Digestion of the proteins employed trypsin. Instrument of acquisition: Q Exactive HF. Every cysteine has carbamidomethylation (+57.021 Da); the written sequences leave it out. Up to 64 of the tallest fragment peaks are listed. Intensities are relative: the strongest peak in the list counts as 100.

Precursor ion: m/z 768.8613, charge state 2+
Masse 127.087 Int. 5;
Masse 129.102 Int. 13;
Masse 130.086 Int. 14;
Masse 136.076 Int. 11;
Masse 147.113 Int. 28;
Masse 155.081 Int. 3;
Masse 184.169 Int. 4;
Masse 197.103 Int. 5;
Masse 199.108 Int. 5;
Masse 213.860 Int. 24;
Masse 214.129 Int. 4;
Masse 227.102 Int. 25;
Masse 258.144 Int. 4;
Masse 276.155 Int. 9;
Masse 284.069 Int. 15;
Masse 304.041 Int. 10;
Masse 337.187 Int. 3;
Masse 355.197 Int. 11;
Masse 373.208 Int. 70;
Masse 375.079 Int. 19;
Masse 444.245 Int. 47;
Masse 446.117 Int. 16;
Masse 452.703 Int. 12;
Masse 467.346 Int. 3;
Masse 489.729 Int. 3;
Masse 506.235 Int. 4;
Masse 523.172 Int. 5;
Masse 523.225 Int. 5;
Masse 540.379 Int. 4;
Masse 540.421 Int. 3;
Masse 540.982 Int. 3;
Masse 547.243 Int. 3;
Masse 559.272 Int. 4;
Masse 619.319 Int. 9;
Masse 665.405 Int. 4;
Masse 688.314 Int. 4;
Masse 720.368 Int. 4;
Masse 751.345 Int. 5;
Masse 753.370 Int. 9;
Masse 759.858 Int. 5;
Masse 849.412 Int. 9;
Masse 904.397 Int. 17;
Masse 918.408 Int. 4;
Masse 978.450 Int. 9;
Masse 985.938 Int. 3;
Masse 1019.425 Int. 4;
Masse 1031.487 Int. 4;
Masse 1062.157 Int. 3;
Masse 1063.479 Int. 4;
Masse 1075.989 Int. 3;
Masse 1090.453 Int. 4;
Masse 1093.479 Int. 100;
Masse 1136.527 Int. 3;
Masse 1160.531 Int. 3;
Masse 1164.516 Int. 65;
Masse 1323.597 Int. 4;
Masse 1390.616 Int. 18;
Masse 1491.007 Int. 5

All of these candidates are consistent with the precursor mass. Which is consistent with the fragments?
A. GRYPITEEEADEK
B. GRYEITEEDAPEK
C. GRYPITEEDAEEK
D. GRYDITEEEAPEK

Best fit: B

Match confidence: very strong, 99%
Ion assignments:
  1093.479 b9
  373.208 y3
  1164.516 b10
  444.245 y4
  147.113 y1
  227.102 int PE
  1390.616 b12
  130.086 y1-NH3
  129.102 y1-H2O
  136.076 immonium Y
  355.197 y3-H2O
  849.412 b7
  978.450 b8
  276.155 y2
  619.319 b5
  759.858 precursor-H2O^2
  199.108 int PE-CO
  197.103 b2-NH3
  918.408 y8
  720.368 b6
  1031.487 y9
  506.235 b4
  688.314 y6
  559.272 y5
  258.144 y2-H2O
  1323.597 y11
  214.129 b2
  1160.531 y10
  547.243 b9^2
  489.729 b8^2
  1136.527 a10